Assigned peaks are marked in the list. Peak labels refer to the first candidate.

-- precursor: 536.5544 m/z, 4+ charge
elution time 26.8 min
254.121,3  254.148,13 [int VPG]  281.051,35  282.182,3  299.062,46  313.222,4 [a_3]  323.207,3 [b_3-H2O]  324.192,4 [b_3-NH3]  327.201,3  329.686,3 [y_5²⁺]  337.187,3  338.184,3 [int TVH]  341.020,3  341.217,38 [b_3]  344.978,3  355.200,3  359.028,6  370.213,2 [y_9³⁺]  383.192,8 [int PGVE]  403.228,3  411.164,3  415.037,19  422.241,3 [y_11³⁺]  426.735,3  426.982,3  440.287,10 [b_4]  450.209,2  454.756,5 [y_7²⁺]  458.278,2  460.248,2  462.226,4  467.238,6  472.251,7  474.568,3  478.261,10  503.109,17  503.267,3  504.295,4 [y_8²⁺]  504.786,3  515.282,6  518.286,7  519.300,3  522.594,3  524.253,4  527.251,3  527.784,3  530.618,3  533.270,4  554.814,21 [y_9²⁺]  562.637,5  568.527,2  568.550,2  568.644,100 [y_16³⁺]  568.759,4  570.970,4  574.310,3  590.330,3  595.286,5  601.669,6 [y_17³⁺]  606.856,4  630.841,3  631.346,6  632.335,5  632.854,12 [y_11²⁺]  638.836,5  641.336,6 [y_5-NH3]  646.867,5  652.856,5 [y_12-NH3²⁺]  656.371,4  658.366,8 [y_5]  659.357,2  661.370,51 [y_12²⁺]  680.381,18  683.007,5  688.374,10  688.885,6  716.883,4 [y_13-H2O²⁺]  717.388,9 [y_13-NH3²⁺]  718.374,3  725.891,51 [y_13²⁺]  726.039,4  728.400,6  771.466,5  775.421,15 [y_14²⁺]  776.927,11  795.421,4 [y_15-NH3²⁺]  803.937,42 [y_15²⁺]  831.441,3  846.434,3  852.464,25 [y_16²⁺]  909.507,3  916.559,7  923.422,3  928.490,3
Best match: NLLVPGVEGGVTVHIPTRER
Match confidence: high
Also possible: none in contention
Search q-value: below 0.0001
Measured neutral mass: 2142.188 Da
Residues the ladder does not order: N1-L3, G10-V11, H14-I15, P16-R20

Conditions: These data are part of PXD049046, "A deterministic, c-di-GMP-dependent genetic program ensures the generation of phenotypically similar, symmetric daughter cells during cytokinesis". Sample from Myxococcus xanthus. The sample: material: cells; treatment: biotin 100 µM and cephalexin 35 µg/ml; time: 4 h; medium: 1% CTT liquid medium; extract: streptavidin enrichment of biotinylated proteins, on-bead tryptic digest. Enzyme: trypsin. The fragmentation method was HCD, and the measurements were made on Orbitrap Exploris 480.